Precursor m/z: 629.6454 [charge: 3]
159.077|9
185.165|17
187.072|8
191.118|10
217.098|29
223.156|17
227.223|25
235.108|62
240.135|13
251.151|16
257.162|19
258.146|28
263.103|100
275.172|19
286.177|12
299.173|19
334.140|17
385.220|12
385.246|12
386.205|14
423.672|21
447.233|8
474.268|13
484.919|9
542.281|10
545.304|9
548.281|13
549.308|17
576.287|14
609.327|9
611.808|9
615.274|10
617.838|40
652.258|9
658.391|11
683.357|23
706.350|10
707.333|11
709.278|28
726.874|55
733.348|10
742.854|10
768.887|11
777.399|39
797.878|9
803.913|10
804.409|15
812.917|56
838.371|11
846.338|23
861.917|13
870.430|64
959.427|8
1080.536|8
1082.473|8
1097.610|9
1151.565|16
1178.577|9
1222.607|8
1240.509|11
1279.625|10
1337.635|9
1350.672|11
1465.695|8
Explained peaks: 275.172 (y2), 474.268 (y4), 545.304 (y5), 658.391 (y6), 1097.610 (y10), 549.308 (y10++), 617.838 (y11++), 683.357 (y12++), 726.874 (y13++), 777.399 (y14++), 812.917 (y15++), 542.281 (y15+++), 870.430 (y16++), 263.103 (b2), 334.140 (b3), 615.274 (b11++), 707.333 (b13++), 742.854 (b14++), 257.162 (y2-H2O), 258.146 (y2-NH3), 385.220 (y3-H2O), 386.205 (y3-NH3), 609.327 (y11-NH3++), 768.887 (y14-NH3++), 803.913 (y15-H2O++), 804.409 (y15-NH3++), 797.878 (b15-H2O++), 235.108 (a2), 159.077 (int. DA-CO), 187.072 (int. DA)
Sequence: FDATSMHARPDIAAQQK (very high, 99%)
PTMs: none | Explained intensity: 61% | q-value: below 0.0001 | From protein: Villin-1 (vil1, F1QVU3) | Order not shown by the fragments: A8-D11, Q16-K17

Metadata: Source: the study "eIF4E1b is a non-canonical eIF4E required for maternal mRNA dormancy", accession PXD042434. Biological source: Danio rerio. The study asks how the germline-specific cap-binding protein eIF4E1b stores and represses maternal mRNAs in zebrafish. Interaction partners were identified by anti-GFP immunoprecipitation with mass spectrometry from oocytes and embryos expressing GFP-tagged eIF4E1b or eIF4E1c, with wild-type lysates as bead controls. TMT proteomics of embryo stages and proteomics of mutant gonads were also performed. Protein digestion was performed with trypsin. Fragmentation | HCD.